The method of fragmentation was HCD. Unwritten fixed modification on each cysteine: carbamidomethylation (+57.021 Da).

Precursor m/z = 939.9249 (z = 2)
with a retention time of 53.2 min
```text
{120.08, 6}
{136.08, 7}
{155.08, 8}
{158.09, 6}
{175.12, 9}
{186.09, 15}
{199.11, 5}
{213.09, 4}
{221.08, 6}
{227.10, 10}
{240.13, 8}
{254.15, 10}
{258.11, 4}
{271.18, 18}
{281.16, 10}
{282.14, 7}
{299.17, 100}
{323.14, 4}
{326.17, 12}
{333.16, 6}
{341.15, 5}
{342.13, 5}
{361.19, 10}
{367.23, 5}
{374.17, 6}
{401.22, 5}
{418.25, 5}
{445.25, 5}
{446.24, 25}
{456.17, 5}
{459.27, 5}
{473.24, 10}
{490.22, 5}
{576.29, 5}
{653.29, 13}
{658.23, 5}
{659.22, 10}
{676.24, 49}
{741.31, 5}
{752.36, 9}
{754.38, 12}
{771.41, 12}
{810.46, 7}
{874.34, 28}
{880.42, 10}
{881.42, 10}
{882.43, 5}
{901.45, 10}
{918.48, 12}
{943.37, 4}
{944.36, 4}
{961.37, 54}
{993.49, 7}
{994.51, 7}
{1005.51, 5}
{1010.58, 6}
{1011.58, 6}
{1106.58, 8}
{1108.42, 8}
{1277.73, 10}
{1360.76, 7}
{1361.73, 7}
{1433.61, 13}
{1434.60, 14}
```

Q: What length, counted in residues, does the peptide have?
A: 17 amino acid residues.

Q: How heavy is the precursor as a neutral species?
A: M = (m/z − 1.00728) × 2 = 1877.835 Da.

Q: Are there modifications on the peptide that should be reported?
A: No, nothing to report.

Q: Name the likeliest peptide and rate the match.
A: NALFPEVFSPTPDENSD [near certain]

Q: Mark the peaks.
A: b3 = 299.17; y9 = 961.37; y6 = 676.24; y8 = 874.34; b4 = 446.24; a3 = 271.18; b2 = 186.09; y13 13C = 1434.60; y13 = 1433.61; b7 = 771.41; PEV internal = 326.17; b8 = 918.48; b7-NH3 = 754.38; b3-H2O = 281.16; PE internal = 227.10; b8-NH3 = 901.45; FPEV internal = 473.24; y6-NH3 = 659.22; b3-NH3 = 282.14; FPE internal = 374.17; a2 = 158.09; imm F = 120.08; y2 = 221.08; y6-H2O = 658.23; PDE internal = 342.13; PDEN internal = 456.17; b9 = 1005.51; a4 = 418.25; PT internal = 199.11; PD internal = 213.09; y9-H2O = 943.37

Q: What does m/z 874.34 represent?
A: The signal at m/z 874.34 corresponds to y8, namely the last 8 residues (PTPDENSD), charge 1+.

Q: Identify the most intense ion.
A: The m/z 299.17 peak is b3, meaning the first 3 residues (NAL), charge 1+.

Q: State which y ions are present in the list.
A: y2, y6, y8, y9 and y13.

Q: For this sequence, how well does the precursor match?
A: m/z (calc) = 939.9232; error = +1.8 ppm.